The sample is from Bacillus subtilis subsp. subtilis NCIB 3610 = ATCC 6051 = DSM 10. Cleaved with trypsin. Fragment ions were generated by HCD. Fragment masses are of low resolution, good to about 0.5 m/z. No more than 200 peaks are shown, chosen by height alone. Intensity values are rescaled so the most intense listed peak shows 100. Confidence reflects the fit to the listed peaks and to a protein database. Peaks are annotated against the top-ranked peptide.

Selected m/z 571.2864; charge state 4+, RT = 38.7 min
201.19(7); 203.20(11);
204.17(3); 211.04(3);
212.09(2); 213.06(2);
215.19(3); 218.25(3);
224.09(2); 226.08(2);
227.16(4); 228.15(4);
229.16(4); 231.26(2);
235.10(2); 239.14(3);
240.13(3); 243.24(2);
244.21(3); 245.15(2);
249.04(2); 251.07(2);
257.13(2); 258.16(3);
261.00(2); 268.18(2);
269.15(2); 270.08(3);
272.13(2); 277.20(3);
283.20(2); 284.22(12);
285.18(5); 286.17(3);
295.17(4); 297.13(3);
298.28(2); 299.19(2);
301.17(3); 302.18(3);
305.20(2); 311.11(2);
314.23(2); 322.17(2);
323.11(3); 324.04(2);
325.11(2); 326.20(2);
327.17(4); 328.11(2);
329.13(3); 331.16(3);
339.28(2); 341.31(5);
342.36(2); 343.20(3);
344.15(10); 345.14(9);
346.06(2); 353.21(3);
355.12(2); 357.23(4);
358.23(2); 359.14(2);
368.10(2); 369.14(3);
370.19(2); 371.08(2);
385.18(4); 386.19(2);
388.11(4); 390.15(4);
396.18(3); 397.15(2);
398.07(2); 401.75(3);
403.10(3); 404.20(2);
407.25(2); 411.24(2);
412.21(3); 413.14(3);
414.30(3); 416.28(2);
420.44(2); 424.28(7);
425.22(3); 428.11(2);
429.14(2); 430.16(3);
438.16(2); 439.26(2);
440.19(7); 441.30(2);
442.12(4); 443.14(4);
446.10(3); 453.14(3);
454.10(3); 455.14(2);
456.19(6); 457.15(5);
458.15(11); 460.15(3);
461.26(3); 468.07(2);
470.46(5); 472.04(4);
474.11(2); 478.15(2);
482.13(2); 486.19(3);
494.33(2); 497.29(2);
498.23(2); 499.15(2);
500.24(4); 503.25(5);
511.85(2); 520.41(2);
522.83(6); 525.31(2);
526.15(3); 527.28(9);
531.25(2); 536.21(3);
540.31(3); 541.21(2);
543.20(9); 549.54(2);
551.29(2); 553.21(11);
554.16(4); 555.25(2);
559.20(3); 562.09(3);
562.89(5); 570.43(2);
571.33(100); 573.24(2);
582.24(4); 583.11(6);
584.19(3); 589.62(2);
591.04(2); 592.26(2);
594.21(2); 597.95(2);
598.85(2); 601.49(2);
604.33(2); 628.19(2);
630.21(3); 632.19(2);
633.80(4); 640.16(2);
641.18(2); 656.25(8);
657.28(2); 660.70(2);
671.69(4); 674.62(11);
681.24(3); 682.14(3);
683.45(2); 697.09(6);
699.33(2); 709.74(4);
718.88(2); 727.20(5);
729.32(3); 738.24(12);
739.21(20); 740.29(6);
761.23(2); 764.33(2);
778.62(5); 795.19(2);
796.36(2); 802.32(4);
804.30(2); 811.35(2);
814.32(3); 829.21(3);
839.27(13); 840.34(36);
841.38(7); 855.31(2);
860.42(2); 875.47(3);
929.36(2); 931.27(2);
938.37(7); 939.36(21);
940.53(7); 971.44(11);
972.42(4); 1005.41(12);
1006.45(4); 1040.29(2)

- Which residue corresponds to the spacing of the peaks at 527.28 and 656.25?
  Difference 128.97, in line with glutamate (E) (residue mass 129.04).

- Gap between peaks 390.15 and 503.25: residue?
  Observed 113.10, residue mass 113.08, matched to leucine or isoleucine (L/I).

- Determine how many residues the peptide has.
  19 residues.

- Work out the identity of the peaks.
  390.15: y3+ +QSR | 503.25: y4+ +I | 1005.41: y8+ | 697.09: y11++ +SYH | 778.62: y12++ +Y | 272.13: b2+ +DR | 385.18: b3+ +L | 456.19: b4+ +A | 527.28: b5+ +A | 656.25: b6+ +E | 727.20: b7+ +A | 357.23: a3+ | 657.28: b6+ isotope | 1006.45: y8+ isotope

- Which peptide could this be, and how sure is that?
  {"DRLAAEAYSYHPLYEIQSR": "98%"}

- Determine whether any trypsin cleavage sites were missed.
  The count is 1, after R2.

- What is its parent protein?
  Plipastatin synthase subunit D (ppsD, P94459), residues 320 to 338.

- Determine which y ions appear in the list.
  y3, y4, y8, y11 and y12.